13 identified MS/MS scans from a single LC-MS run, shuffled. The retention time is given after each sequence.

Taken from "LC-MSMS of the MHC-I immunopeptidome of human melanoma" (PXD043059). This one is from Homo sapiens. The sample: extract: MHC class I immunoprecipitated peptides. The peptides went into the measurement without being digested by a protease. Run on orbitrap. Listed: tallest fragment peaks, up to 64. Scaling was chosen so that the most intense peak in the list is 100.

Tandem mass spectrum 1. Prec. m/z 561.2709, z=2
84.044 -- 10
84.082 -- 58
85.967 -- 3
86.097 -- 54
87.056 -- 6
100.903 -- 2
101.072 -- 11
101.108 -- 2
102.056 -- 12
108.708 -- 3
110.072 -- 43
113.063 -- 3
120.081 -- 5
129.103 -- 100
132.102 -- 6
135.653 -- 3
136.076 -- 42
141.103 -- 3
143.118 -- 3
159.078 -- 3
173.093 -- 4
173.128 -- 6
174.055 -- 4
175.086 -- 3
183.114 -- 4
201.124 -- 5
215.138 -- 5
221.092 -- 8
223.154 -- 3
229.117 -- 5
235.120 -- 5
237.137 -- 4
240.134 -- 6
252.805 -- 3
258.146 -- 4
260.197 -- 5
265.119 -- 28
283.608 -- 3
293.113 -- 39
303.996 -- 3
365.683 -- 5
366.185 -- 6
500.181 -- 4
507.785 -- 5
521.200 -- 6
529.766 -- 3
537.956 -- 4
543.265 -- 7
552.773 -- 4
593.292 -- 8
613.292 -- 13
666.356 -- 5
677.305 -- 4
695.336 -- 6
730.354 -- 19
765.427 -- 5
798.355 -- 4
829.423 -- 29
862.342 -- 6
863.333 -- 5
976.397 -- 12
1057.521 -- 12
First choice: YEVHGM(+15.99)EKI
How sure: 0.99
Marked peaks: immonium E-H2O = 84.044 | immonium K-NH3 = 84.082 | immonium L/I = 86.097 | immonium K = 101.108 | immonium E = 102.056 | immonium H = 110.072 | y1 = 132.102 | immonium Y = 136.076 | int(EV-CO) = 201.124 | int(EV) = 229.117 | int(VH) = 237.137 | int(EK-H2O) = 240.134 | int(EK) = 258.146 | y2 = 260.197 | b2 = 293.113 | y6 2+ = 365.683 | y5 = 593.292 | y6-CH4SO = 666.356 | y6 = 730.354 | y7-CH4SO = 765.427 | y7 = 829.423 | b7 = 862.342
RT: 32.5 min

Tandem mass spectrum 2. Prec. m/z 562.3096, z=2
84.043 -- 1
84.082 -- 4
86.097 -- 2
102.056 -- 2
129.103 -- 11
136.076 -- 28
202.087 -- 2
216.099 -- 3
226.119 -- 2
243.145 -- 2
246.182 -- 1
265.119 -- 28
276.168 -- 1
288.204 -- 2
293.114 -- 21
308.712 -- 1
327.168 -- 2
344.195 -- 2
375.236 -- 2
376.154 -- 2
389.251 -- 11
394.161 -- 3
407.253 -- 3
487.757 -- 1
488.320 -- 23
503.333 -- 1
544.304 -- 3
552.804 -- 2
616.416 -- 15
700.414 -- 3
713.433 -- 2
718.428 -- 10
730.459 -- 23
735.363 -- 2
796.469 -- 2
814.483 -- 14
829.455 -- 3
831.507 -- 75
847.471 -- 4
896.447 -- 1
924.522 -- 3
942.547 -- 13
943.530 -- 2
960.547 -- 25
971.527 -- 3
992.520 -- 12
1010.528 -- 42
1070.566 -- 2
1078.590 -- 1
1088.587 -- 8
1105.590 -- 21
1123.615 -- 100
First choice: YETNKVTRI
How sure: 0.99
Marked peaks: immonium E-H2O = 84.043 | immonium K-NH3 = 84.082 | immonium L/I = 86.097 | immonium E = 102.056 | immonium Y = 136.076 | int(TN) = 216.099 | int(NK) = 243.145 | a2 = 265.119 | y2 = 288.204 | b2 = 293.114 | y5 2+ = 308.712 | int(TNK) = 344.195 | b3-H2O = 376.154 | y3 = 389.251 | b3 = 394.161 | y7-H2O 2+ = 407.253 | b8-H2O 2+ = 487.757 | y4 = 488.320 | y5 = 616.416 | y6-NH3 = 713.433 | y6 = 730.459 | b6 = 735.363 | y7-NH3 = 814.483 | y7 = 831.507 | y8-H2O = 942.547 | y8-NH3 = 943.530 | y8 = 960.547 | b8 = 992.520 | prec = 1123.615
RT: 33.5 min

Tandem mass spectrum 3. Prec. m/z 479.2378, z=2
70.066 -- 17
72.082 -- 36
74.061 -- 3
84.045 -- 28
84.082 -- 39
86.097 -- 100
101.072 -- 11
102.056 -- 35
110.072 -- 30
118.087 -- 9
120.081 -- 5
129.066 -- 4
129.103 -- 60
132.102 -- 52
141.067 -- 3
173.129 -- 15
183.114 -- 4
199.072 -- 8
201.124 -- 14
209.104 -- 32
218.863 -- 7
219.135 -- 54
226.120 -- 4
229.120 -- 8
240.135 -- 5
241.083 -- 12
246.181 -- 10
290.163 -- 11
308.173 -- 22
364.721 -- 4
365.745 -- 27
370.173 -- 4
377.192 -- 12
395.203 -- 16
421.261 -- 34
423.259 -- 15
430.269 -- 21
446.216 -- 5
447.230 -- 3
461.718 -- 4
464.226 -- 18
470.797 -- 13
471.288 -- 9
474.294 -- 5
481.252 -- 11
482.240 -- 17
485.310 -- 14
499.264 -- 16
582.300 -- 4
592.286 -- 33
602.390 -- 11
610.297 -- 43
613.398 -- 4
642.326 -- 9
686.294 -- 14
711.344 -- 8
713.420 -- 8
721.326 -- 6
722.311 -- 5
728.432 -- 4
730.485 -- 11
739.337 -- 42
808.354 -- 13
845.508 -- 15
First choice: HAVSSQESL
How sure: 0.99
Marked peaks: immonium V = 72.082 | immonium E-H2O = 84.045 | immonium L/I = 86.097 | immonium Q = 101.072 | immonium E = 102.056 | immonium H = 110.072 | y1 = 132.102 | y2-H2O = 201.124 | b2 = 209.104 | y2 = 219.135 | b3-H2O = 290.163 | b3 = 308.173 | b7 2+ = 370.173 | b4-H2O = 377.192 | b4 = 395.203 | b5-H2O = 464.226 | b5 = 482.240 | a6 = 582.300 | b6-H2O = 592.286 | b6 = 610.297 | a7 = 711.344 | b7-H2O = 721.326 | b7-NH3 = 722.311 | b7 = 739.337 | b8-H2O = 808.354
RT: 28.8 min

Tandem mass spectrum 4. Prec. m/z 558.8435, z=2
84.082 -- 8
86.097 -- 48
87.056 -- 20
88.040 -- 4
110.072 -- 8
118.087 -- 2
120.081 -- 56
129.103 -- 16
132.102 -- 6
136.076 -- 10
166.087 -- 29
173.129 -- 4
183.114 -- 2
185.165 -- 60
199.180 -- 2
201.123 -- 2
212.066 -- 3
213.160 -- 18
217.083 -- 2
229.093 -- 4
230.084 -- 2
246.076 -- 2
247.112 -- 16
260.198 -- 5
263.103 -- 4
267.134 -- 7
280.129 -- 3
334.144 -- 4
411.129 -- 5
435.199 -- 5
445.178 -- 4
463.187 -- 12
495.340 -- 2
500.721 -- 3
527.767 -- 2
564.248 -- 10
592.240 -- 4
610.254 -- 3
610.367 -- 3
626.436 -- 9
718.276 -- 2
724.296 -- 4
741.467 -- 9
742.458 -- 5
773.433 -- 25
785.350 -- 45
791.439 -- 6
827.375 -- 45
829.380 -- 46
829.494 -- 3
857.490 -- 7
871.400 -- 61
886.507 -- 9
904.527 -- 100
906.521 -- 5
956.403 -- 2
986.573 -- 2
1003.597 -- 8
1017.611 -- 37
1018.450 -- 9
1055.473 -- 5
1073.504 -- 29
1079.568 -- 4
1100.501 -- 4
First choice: VLYDRPLKI
How sure: 0.99
Marked peaks: immonium K-NH3 = 84.082 | immonium L/I = 86.097 | immonium D = 88.040 | y1 = 132.102 | immonium Y = 136.076 | a2 = 185.165 | b2 = 213.160 | y2 = 260.198 | int(YDR) = 435.199 | int(RPLK) = 495.340 | y5 = 626.436 | y6 = 741.467 | a7 = 829.494 | b7 = 857.490 | y7 = 904.527 | y8 = 1017.611
Likely interfering peptide: VM(+15.99)SEFNNNF/2 at m/z 559.24, with y1 = 166.087 | b2 = 247.112 | y2 = 280.129 | b3 = 334.144 | b4 = 463.187 | b5 = 610.254 | b6 = 724.296
RT: 58.9 min

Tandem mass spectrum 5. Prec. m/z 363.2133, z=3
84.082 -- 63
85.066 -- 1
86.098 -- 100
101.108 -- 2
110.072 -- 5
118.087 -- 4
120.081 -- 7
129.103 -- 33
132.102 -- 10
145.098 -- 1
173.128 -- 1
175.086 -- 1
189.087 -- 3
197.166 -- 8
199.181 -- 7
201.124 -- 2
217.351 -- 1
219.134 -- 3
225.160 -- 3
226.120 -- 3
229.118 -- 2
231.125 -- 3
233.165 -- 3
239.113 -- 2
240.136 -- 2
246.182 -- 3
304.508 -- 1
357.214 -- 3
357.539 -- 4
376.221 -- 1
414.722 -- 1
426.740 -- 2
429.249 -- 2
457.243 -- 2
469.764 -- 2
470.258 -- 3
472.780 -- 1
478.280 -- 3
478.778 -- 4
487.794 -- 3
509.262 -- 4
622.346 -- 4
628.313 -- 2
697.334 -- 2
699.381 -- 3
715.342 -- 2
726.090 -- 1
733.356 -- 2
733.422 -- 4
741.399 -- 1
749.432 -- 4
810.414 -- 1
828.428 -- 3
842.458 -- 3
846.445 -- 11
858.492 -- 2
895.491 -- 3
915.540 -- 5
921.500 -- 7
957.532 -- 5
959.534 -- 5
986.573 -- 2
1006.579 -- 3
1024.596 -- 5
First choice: KIFNKHTSL
How sure: 0.99
Marked peaks: immonium K-NH3 = 84.082 | immonium L/I = 86.098 | a1 = 101.108 | immonium H = 110.072 | immonium F = 120.081 | y1 = 132.102 | int(TS) = 189.087 | y2-H2O = 201.124 | y2 = 219.134 | b2-NH3 = 225.160 | int(HT) = 239.113 | prec-H2O 3+ = 357.214 | prec-NH3 3+ = 357.539 | b6-NH3 2+ = 376.221 | y7-H2O 2+ = 414.722 | b7-NH3 2+ = 426.740 | y4 = 457.243 | b8-H2O 2+ = 469.764 | b8-NH3 2+ = 470.258 | y6 = 699.381 | y7 = 846.445 | y8 = 959.534
RT: 27.6 min

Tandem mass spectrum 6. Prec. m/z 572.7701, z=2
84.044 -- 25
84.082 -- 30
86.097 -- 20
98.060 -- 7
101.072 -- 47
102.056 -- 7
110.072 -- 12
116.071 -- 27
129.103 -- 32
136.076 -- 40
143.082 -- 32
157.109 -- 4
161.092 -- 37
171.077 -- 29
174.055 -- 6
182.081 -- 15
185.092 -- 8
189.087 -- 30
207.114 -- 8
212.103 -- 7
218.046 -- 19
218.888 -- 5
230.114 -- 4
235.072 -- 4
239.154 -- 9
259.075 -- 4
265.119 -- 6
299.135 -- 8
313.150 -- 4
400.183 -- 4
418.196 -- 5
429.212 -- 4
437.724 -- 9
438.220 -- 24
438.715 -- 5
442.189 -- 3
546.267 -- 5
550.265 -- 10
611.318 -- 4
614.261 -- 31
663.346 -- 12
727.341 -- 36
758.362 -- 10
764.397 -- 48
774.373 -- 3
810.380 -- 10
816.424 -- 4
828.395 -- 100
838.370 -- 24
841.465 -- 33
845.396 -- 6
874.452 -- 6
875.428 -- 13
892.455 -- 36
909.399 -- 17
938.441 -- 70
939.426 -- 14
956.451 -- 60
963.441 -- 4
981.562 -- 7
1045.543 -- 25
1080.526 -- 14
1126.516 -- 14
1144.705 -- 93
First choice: STQTIREM(+15.99)Y
How sure: 0.99
Marked peaks: immonium E-H2O = 84.044 | immonium L/I = 86.097 | immonium Q = 101.072 | immonium E = 102.056 | immonium Y = 136.076 | a2 = 161.092 | b2-H2O = 171.077 | y1 = 182.081 | b2 = 189.087 | int(TQ-H2O) = 212.103 | int(TQ) = 230.114 | y2-CH4SO = 265.119 | b3-H2O = 299.135 | b4-H2O = 400.183 | b4 = 418.196 | y4-CH4SO = 550.265 | y4 = 614.261 | y5-CH4SO = 663.346 | y5 = 727.341 | y6-CH4SO = 764.397 | y6-H2O = 810.380 | b7 = 816.424 | y6 = 828.395 | y7-CH4SO = 892.455 | y7-H2O = 938.441 | y7-NH3 = 939.426 | y7 = 956.451
RT: 35.1 min

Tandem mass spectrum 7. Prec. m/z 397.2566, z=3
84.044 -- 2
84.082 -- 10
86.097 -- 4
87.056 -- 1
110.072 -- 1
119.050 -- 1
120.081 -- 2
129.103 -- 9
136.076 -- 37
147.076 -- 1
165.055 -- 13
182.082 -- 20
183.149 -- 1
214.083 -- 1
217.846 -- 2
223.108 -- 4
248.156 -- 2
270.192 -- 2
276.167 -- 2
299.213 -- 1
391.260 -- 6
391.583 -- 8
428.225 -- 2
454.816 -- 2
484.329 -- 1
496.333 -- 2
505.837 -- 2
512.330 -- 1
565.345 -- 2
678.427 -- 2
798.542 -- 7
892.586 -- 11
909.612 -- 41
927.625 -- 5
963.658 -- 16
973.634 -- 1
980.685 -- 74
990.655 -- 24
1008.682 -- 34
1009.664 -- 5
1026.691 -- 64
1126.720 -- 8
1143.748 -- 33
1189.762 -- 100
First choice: RLKNIRKVY
How sure: 0.99
Marked peaks: immonium K-NH3 = 84.082 | immonium L/I = 86.097 | immonium N = 87.056 | immonium Y = 136.076 | y1 = 182.082 | b4-NH3 2+ = 248.156 | b2 = 270.192 | b6 2+ = 391.260 | prec-NH3 3+ = 391.583 | b8-NH3 2+ = 496.333 | b4 = 512.330 | y4 = 565.345 | y5 = 678.427 | b7-NH3 = 892.586 | b7 = 909.612 | a8 = 980.685 | b8 = 1008.682
RT: 22.9 min

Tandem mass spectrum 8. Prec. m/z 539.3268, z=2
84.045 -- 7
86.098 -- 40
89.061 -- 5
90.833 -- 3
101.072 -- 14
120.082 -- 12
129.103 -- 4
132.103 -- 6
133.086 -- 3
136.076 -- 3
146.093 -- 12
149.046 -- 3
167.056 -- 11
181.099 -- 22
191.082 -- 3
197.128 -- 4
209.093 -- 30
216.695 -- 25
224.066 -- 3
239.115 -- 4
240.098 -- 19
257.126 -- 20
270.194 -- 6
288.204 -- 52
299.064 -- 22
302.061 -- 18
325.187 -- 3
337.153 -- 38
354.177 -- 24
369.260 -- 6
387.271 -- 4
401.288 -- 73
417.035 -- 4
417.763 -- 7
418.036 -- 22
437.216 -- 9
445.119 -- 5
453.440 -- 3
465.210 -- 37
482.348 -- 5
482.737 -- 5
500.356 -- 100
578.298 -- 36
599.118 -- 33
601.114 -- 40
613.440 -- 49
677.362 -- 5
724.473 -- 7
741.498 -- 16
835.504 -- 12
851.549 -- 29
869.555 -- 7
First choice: (-17.03)-QPQQLVLRL
How sure: 0.99
Marked peaks: a1 = 84.045 | immonium L/I = 86.098 | immonium Q = 101.072 | y1 = 132.103 | a2 = 181.099 | b2-H2O = 191.082 | b2 = 209.093 | int(QQ) = 257.126 | y2-H2O = 270.194 | y2 = 288.204 | b3 = 337.153 | int(PQQ) = 354.177 | int(VLR) = 369.260 | y3 = 401.288 | a4 = 437.216 | b4 = 465.210 | y4-H2O = 482.348 | y4 = 500.356 | b5 = 578.298 | y5 = 613.440 | b6 = 677.362 | y6-NH3 = 724.473 | y6 = 741.498 | y7 = 869.555
RT: 92.7 min

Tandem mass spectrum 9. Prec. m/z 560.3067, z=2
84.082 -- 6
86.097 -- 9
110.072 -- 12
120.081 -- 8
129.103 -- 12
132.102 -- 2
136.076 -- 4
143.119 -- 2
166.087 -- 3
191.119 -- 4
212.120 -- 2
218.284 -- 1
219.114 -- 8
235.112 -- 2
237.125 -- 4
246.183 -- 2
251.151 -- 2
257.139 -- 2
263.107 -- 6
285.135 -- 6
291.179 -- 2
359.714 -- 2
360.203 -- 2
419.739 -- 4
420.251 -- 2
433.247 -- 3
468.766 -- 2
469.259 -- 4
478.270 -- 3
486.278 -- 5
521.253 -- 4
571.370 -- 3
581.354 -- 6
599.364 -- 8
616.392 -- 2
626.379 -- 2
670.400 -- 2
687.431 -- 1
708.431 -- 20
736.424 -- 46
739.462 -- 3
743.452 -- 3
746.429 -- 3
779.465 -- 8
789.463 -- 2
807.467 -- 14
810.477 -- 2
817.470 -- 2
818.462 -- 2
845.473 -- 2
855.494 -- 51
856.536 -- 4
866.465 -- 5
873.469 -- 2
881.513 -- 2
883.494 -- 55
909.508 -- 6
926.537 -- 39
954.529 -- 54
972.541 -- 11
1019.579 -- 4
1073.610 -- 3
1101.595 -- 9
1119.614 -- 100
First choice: RSNKLHFAF
How sure: 0.99
Marked peaks: immonium K-NH3 = 84.082 | immonium L/I = 86.097 | immonium H = 110.072 | immonium F = 120.081 | y1 = 166.087 | y2-H2O = 219.114 | y2 = 237.125 | b5-H2O 2+ = 291.179 | b6-H2O 2+ = 359.714 | b6-NH3 2+ = 360.203 | b7-H2O 2+ = 433.247 | b8-H2O 2+ = 468.766 | int(LHFA) = 469.259 | b4 = 486.278 | y4 = 521.253 | a5 = 571.370 | b5-H2O = 581.354 | b5 = 599.364 | a6 = 708.431 | b6 = 736.424 | a7 = 855.494 | b7-NH3 = 866.465 | b7 = 883.494 | a8 = 926.537 | b8 = 954.529 | prec = 1119.614
RT: 49.9 min

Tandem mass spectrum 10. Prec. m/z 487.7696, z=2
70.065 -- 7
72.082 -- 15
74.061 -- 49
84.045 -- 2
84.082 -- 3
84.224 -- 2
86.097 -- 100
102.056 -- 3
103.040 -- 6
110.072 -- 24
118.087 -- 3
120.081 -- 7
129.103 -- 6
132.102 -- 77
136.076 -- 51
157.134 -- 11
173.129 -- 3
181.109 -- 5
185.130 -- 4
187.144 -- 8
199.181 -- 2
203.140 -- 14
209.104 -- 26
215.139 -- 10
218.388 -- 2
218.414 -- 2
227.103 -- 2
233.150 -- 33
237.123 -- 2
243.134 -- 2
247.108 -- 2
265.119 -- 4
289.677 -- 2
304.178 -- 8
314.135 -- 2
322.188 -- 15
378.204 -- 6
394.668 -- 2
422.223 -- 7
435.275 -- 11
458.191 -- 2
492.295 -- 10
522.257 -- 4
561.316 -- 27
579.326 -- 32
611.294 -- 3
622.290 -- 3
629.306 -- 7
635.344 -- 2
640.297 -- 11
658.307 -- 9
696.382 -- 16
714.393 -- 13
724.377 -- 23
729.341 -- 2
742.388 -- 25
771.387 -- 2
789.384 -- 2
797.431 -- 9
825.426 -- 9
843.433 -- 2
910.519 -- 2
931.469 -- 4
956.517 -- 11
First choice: HALLGSYTL
How sure: 0.99
Marked peaks: immonium T = 74.061 | immonium L/I = 86.097 | immonium H = 110.072 | y1 = 132.102 | immonium Y = 136.076 | int(AL-CO) = 157.134 | a2 = 181.109 | int(AL) = 185.130 | b2 = 209.104 | y2-H2O = 215.139 | y2 = 233.150 | int(YT-CO) = 237.123 | int(YT-H2O) = 247.108 | int(YT) = 265.119 | b3-H2O = 304.178 | b3 = 322.188 | y3-H2O = 378.204 | b8 2+ = 422.223 | b4 = 435.275 | b5 = 492.295 | y5-H2O = 522.257 | b6-H2O = 561.316 | b6 = 579.326 | y6-H2O = 635.344 | a7 = 714.393 | b7-H2O = 724.377 | b7 = 742.388 | b8-H2O = 825.426 | b8 = 843.433
RT: 71.0 min

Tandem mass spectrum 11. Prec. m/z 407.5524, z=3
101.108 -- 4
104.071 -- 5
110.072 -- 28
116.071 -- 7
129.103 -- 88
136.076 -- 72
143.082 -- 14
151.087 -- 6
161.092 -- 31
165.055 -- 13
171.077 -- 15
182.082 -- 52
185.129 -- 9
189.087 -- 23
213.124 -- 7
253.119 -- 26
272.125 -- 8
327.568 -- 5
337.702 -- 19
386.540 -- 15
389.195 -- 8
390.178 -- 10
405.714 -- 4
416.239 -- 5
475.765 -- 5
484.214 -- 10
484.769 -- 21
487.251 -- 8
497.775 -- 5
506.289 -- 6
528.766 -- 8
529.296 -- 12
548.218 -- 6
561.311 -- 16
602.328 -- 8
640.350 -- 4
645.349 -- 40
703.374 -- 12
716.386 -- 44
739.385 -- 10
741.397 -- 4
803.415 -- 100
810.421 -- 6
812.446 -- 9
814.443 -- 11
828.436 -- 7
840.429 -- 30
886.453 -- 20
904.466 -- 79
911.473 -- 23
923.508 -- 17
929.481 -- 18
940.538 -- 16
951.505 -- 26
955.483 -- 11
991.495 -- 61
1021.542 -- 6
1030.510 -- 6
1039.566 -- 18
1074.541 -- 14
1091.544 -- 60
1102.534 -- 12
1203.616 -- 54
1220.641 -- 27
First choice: KTSTSAVRHAY
How sure: 0.99
Marked peaks: a1 = 101.108 | immonium H = 110.072 | immonium Y = 136.076 | int(TS-CO) = 161.092 | int(TS-H2O) = 171.077 | y1 = 182.082 | int(TS) = 189.087 | b2-NH3 = 213.124 | y2 = 253.119 | y3 = 390.178 | b8 2+ = 416.239 | b9-H2O 2+ = 475.765 | b9 2+ = 484.769 | b5-H2O = 487.251 | y5 = 645.349 | y6 = 716.386 | y7 = 803.415 | b8-NH3 = 814.443 | y8-H2O = 886.453 | y8 = 904.466 | b9-NH3 = 951.505 | y9 = 991.495 | b10 = 1039.566 | y10-H2O = 1074.541 | prec = 1220.641
RT: 16.9 min

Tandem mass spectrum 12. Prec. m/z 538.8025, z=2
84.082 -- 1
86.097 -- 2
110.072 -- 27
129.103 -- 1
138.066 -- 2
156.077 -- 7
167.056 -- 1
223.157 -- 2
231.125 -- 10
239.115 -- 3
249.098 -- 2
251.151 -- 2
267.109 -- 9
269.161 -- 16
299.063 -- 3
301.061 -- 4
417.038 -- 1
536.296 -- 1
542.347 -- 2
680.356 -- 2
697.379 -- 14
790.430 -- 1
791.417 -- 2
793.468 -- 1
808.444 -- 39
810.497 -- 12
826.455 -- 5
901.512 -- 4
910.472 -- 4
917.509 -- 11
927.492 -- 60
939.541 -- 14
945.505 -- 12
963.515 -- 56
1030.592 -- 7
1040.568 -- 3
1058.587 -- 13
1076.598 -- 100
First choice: HEIRSGKHI
How sure: 0.99
Marked peaks: immonium K-NH3 = 84.082 | immonium L/I = 86.097 | immonium H = 110.072 | a2 = 239.115 | b2-H2O = 249.098 | y2-H2O = 251.151 | b2 = 267.109 | y2 = 269.161 | b4 = 536.296 | b6 = 680.356 | b7-H2O = 790.430 | b7-NH3 = 791.417 | y7-NH3 = 793.468 | b7 = 808.444 | y7 = 810.497 | a8 = 917.509 | b8-H2O = 927.492 | y8 = 939.541 | b8 = 945.505 | prec = 1076.598
RT: 12.7 min

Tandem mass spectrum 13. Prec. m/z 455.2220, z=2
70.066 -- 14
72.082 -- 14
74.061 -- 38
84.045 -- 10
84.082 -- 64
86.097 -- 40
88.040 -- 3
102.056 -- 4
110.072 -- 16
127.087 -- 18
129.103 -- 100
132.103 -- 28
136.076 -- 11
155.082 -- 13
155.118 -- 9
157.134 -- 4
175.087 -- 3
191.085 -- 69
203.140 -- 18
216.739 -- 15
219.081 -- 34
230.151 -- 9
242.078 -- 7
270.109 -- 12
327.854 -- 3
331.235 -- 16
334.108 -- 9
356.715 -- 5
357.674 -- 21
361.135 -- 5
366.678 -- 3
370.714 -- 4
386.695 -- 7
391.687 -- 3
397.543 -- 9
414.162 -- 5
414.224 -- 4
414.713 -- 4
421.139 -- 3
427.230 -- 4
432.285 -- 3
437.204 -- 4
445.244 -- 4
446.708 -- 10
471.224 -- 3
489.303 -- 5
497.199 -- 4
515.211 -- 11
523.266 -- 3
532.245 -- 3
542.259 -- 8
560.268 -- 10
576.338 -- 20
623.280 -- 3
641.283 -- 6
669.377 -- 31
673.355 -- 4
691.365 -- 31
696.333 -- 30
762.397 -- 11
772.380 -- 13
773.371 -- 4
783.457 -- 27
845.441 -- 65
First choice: M(+15.99)ADSGTKAL
How sure: 0.99
Marked peaks: immonium T = 74.061 | immonium K-NH3 = 84.082 | immonium L/I = 86.097 | immonium D = 88.040 | y1 = 132.103 | b2-CH4SO = 155.082 | a2 = 191.085 | y2 = 203.140 | b2 = 219.081 | b3-CH4SO = 270.109 | y3 = 331.235 | b3 = 334.108 | int(DSGT) = 361.135 | b5-CH4SO = 414.162 | b4 = 421.139 | y4 = 432.285 | prec-NH3 2+ = 446.708 | y5 = 489.303 | b6-CH4SO = 515.211 | y6 = 576.338 | y7-H2O = 673.355 | y7 = 691.365 | y8 = 762.397
RT: 24.1 min